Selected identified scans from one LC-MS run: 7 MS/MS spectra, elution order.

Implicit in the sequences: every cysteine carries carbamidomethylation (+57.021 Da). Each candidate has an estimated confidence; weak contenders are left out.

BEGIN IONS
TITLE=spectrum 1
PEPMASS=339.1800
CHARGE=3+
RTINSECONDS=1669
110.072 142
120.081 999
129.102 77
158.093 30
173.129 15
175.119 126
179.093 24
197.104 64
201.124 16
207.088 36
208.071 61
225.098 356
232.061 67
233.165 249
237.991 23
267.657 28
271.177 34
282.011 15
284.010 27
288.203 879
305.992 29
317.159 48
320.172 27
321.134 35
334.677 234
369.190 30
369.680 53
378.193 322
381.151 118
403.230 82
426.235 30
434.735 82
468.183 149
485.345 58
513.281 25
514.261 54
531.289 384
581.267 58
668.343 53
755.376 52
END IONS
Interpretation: FISHQDIR
Confidence: good
Source protein: TNF receptor-associated factor 4 (TRAF4, Q9BUZ4); Species: Homo sapiens; Observed mass: 1014.518 Da
Peaks accounted for: 175.12: y1 | 288.20: y2 | 403.23: y3 | 531.29: y4 | 668.34: y5 | 334.68: y5^2 | 755.38: y6 | 378.19: y6^2 | 434.74: y7^2 | 158.09: y1-NH3 | 271.18: y2-NH3 | 513.28: y4-H2O | 514.26: y4-NH3 | 369.19: y6-H2O^2 | 369.68: y6-NH3^2 | 233.17: a2 | 173.13: IS-CO internal | 197.10: SH-CO internal | 201.12: IS internal | 207.09: SH-H2O internal | 225.10: SH internal | 381.15: HQD internal | 468.18: SHQD internal | 110.07: imm H | 120.08: imm F

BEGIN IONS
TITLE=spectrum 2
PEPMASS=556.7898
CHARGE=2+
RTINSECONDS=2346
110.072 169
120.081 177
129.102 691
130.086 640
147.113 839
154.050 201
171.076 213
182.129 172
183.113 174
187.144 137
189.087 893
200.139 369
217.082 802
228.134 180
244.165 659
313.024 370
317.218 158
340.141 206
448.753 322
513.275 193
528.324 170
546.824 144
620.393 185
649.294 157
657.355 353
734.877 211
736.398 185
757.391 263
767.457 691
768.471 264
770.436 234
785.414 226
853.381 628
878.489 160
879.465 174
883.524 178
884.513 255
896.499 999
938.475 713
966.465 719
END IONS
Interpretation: SEEFRFGIK
Confidence: firm
Source protein: HAUS augmin-like complex subunit 1 (HAUS1, Q96CS2); Species: Homo sapiens; Observed mass: 1111.565 Da
Peaks accounted for: 147.11: y1 | 317.22: y3 | 620.39: y5 | 767.46: y6 | 896.50: y7 | 448.75: y7^2 | 513.28: y8^2 | 217.08: b2 | 649.29: b5 | 853.38: b7 | 966.47: b8 | 129.10: y1-H2O | 130.09: y1-NH3 | 878.49: y7-H2O | 879.47: y7-NH3 | 189.09: a2 | 938.48: a8 | 120.08: imm F

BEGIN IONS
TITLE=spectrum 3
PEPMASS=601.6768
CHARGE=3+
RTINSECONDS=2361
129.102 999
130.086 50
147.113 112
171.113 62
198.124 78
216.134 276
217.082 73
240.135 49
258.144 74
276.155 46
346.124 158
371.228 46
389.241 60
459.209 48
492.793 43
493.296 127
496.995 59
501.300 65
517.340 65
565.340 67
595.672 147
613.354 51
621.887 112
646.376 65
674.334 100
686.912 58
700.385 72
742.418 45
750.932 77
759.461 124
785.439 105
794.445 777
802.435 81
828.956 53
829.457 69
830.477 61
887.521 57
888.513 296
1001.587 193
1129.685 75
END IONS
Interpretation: SKSEEIKIELEKLEK
Confidence: firm
Source protein: HAUS augmin-like complex subunit 1 (HAUS1, Q96CS2); Species: Homo sapiens; Observed mass: 1802.009 Da
Peaks accounted for: 147.11: y1 | 276.16: y2 | 389.24: y3 | 517.34: y4 | 646.38: y5 | 759.46: y6 | 888.51: y7 | 1001.59: y8 | 501.30: y8^2 | 1129.69: y9 | 565.34: y9^2 | 621.89: y10^2 | 750.93: y12^2 | 794.45: y13^2 | 216.13: b2 | 674.33: b6 | 802.44: b7 | 828.96: b14^2 | 129.10: y1-H2O | 130.09: y1-NH3 | 258.14: y2-H2O | 371.23: y3-H2O | 742.42: y12-NH3^2 | 785.44: y13-H2O^2 | 198.12: b2-H2O | 595.67: precursor-H2O^3 | 217.08: SE internal | 346.12: SEE internal | 459.21: SEEI internal | 829.46: b14^2 iso1

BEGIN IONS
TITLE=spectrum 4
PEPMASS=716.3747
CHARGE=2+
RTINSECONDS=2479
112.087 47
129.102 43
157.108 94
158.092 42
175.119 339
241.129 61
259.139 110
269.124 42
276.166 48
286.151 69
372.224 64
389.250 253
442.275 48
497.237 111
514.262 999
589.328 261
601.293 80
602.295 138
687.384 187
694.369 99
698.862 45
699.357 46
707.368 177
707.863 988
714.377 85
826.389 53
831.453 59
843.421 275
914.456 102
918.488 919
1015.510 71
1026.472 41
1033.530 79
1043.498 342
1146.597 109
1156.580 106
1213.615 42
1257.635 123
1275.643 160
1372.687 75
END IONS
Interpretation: RELDSIEAELTR
Confidence: firm
Source protein: HAUS augmin-like complex subunit 1 (HAUS1, Q96CS2); Species: Homo sapiens; Observed mass: 1430.735 Da
Peaks accounted for: 175.12: y1 | 276.17: y2 | 389.25: y3 | 589.33: y5 | 831.45: y7 | 918.49: y8 | 1146.60: y10 | 1275.64: y11 | 286.15: b2 | 514.26: b4 | 601.29: b5 | 714.38: b6 | 843.42: b7 | 914.46: b8 | 1043.50: b9 | 1156.58: b10 | 1257.64: b11 | 157.11: y1-H2O | 158.09: y1-NH3 | 259.14: y2-NH3 | 372.22: y3-NH3 | 1015.51: y9-H2O | 269.12: b2-NH3 | 497.24: b4-NH3 | 826.39: b7-NH3 | 1026.47: b9-NH3 | 707.37: precursor-H2O^2 | 707.86: precursor-NH3^2 | 112.09: imm R-NH3

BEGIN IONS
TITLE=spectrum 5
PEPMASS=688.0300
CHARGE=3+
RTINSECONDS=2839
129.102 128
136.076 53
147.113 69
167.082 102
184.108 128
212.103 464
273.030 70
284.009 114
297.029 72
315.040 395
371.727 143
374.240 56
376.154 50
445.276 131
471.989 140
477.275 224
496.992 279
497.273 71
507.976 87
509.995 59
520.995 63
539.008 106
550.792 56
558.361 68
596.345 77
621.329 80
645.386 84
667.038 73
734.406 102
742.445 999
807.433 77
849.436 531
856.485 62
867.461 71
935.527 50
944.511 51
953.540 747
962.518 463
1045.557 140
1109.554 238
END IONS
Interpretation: KLESYLDLM(ox)PNPSLAQVK
Confidence: good
Source protein: HAUS augmin-like complex subunit 1 (HAUS1, Q96CS2); Species: Homo sapiens; Observed mass: 2061.068 Da
Peaks accounted for: 147.11: y1 | 374.24: y3 | 445.28: y4 | 558.36: y5 | 645.39: y6 | 742.45: y7 | 371.73: y7^2 | 856.49: y8 | 953.54: y9 | 477.28: y9^2 | 550.79: y10^2 | 621.33: b5 | 734.41: b6 | 849.44: b7 | 962.52: b8 | 1109.55: b9 | 129.10: y1-H2O | 935.53: y9-H2O | 944.51: b8-H2O | 1045.56: b9-CH4SO | 184.11: PN-CO internal | 212.10: PN internal | 376.15: DLM(ox) internal | 497.27: PSLAQ internal | 136.08: imm Y

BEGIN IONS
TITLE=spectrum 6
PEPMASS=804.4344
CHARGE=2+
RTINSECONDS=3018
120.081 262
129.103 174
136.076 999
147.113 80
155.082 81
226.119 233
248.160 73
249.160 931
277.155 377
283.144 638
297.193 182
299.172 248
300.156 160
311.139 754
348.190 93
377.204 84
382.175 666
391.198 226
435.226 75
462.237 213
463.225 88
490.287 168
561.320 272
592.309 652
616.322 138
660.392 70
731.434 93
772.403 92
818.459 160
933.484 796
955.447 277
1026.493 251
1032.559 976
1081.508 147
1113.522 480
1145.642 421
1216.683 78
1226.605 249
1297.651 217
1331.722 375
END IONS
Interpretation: YLNALVDSAVALETK picked at isotope +1
Confidence: good
Source protein: HAUS augmin-like complex subunit 1 (HAUS1, Q96CS2); Species: Homo sapiens; Observed mass: 1606.854 Da (M+1 peak)
Peaks accounted for: 147.11: y1 | 248.16: y2 | 377.20: y3 | 490.29: y4 | 561.32: y5 | 660.39: y6 | 731.43: y7 | 818.46: y8 | 933.48: y9 | 1032.56: y10 | 1145.64: y11 | 1216.68: y12 | 277.16: b2 | 391.20: b3 | 462.24: b4 | 129.10: y1-H2O | 249.16: a2 | 299.17: LNA internal | 136.08: imm Y

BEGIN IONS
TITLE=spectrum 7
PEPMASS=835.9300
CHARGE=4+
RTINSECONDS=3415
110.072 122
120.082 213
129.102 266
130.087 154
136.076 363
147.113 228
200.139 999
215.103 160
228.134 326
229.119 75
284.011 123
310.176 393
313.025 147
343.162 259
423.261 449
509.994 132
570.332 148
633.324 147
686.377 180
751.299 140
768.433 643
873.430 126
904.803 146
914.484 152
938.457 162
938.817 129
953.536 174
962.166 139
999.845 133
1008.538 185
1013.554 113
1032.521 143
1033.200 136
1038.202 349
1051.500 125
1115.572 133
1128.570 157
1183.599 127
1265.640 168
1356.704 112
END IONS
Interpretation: NIDLATPLHHTWTYQALVHDVLDFHLNR picked at isotope +1
Confidence: good
Source protein: Sec1 family domain-containing protein 1 (SCFD1, Q8WVM8); Species: Homo sapiens; Observed mass: 3339.691 Da (M+1 peak)
Peaks accounted for: 686.38: y5 | 914.48: y7 | 1013.55: y8 | 1128.57: y9 | 1265.64: y10 | 633.32: y10^2 | 1356.70: y22^2 | 904.80: y22^3 | 962.17: y24^3 | 999.85: y25^3 | 1038.20: y26^3 | 228.13: b2 | 343.16: b3 | 200.14: a2 | 215.10: DV internal | 229.12: ID internal | 110.07: imm H | 120.08: imm F | 136.08: imm Y

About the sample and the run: Source species: Homo sapiens. Protein cleavage by trypsin. MS/MS fragmentation: HCD.